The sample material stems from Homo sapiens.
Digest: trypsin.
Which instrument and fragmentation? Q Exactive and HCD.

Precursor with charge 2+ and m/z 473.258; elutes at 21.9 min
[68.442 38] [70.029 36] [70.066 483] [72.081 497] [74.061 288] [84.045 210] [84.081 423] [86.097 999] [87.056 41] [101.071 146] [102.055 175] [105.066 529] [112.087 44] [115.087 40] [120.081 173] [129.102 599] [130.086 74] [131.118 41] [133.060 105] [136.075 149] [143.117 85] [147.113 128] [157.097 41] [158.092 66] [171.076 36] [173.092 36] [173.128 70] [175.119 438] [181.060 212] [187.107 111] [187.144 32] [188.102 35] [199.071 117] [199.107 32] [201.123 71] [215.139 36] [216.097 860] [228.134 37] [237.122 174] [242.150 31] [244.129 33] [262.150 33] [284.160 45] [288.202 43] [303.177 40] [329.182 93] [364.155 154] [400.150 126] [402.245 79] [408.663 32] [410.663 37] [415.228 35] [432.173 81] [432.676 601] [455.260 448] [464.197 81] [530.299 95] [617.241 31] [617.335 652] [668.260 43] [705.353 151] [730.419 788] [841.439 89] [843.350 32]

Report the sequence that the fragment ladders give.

Neutral mass 944.501 Da (precursor m/z 473.258, 2+).

y ladder, read from the C-terminal end, beginning with water plus a proton (19.018):
y1 175.119: +156.101 = R
y2 303.177: +128.058 = Q
y3 402.245: +99.068 = V
y4 530.299: +128.054 = Q
y5 617.335: +87.036 = S
y6 730.419: +113.084 = L/I
End of the y ladder to MH+: 215.09 = a gap that fits N + T, or Q + S (order open)

We read the b series from the N-terminus, starting from a proton (1.007):
b2 216.097: +215.090 = a gap that fits N + T, or Q + S (order open)
b3 329.182: +113.085 = L/I

So far the sequence reads [215.090 Da]LSQVQR, with masses in place of the unread parts. Any L could be I.

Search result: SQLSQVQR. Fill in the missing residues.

215.090: SQ, 215.091 by calculation
Peptide mass: 944.504 Da (calculated).

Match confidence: 0.99
Annotation: 86.097 is immonium L/I; 216.097 is b2; 730.419 is y6; 617.335 is y5; 72.081 is immonium V; 175.119 is y1; 84.045 is immonium Q-NH3; 101.071 is immonium Q; 199.071 is b2-NH3; 530.299 is y4; 329.182 is b3; 402.245 is y3; 201.123 is LS internal; 173.128 is LS-CO internal; 158.092 is y1-NH3; 112.087 is immonium R-NH3; 303.177 is y2; 228.134 is QV internal; 188.102 is a2; 242.150 is QL internal